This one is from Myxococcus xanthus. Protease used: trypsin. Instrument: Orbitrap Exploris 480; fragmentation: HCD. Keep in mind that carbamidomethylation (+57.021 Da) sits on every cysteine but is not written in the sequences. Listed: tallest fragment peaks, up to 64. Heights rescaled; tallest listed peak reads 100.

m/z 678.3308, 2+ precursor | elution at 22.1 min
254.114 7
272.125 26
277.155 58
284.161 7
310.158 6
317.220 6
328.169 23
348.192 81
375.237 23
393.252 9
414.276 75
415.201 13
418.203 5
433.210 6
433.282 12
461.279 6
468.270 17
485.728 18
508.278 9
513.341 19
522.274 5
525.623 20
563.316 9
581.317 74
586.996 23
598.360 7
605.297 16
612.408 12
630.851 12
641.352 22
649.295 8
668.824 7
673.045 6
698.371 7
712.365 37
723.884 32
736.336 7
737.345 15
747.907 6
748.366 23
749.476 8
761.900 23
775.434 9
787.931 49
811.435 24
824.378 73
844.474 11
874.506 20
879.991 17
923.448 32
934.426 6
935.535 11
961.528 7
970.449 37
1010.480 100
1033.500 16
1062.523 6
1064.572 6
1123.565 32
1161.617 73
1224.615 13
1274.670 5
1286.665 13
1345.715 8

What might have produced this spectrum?
MTISVSNDDFVK (prob. 99%)

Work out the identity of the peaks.
393.252 -> y(3), 508.278 -> y(4), 737.345 -> y(6), 824.378 -> y(7), 923.448 -> y(8), 1010.480 -> y(9), 1123.565 -> y(10), 1224.615 -> y(11), 433.210 -> b(4), 375.237 -> y(3)-H2O, 605.297 -> y(5)-H2O, 328.169 -> b(3)-H2O, 415.201 -> b(4)-H2O
Probably co-isolated: LYAIKGEVPEGEHVVPLGK, charge 3, m/z 679.05; its peaks: 277.155 -> b(2), 317.220 -> y(3), 348.192 -> b(3), 461.279 -> b(4), 513.341 -> y(5), 612.408 -> y(6), 775.434 -> b(7), 874.506 -> b(8), 935.535 -> y(9), 1064.572 -> y(10), 1286.665 -> b(12)